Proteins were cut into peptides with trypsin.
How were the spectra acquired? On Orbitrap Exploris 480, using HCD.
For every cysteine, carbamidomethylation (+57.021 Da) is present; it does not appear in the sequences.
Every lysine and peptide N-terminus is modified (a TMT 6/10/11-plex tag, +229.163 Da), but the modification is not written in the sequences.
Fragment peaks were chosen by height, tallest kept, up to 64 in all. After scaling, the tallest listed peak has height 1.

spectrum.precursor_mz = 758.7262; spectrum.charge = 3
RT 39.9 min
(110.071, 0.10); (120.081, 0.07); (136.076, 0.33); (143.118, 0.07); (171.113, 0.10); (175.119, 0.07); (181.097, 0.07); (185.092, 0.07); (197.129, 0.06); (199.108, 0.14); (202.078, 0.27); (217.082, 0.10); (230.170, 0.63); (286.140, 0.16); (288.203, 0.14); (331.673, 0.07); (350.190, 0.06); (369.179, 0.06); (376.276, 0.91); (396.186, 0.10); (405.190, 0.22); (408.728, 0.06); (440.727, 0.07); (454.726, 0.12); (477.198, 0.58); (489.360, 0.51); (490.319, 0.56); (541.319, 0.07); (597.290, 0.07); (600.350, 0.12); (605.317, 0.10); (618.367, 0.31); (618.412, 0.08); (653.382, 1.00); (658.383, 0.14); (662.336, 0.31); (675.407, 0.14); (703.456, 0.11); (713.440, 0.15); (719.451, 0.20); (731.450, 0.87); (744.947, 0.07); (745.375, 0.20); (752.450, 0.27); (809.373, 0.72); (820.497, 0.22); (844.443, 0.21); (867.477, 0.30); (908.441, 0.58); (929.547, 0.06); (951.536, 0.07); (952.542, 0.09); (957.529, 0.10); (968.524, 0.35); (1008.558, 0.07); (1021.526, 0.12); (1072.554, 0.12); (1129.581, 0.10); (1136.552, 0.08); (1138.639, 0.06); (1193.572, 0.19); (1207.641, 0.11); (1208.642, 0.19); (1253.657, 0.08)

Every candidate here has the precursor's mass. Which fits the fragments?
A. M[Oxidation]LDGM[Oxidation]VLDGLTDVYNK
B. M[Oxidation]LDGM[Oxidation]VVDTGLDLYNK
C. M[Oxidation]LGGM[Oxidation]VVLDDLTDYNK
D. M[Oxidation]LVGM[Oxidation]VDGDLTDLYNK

Answer: A

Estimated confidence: 90%
Interpreted peaks: 376.276 = y1 | 490.319 = y2 | 653.382 = y3 | 752.450 = y4 | 867.477 = y5 | 968.524 = y6 | 1138.639 = y8 | 1253.657 = y9 | 605.317 = b3 | 662.336 = b4 | 809.373 = b5 | 908.441 = b6 | 1021.526 = b7 | 1136.552 = b8 | 1193.572 = b9 | 541.319 = b3-CH4SO | 745.375 = b5-CH4SO | 844.443 = b6-CH4SO | 957.529 = b7-CH4SO | 1072.554 = b8-CH4SO | 1129.581 = b9-CH4SO | 143.118 = internal-GL-CO | 171.113 = internal-GL | 217.082 = internal-TD | 286.140 = internal-LDG | 136.076 = imm. Y | 230.170 = intact tag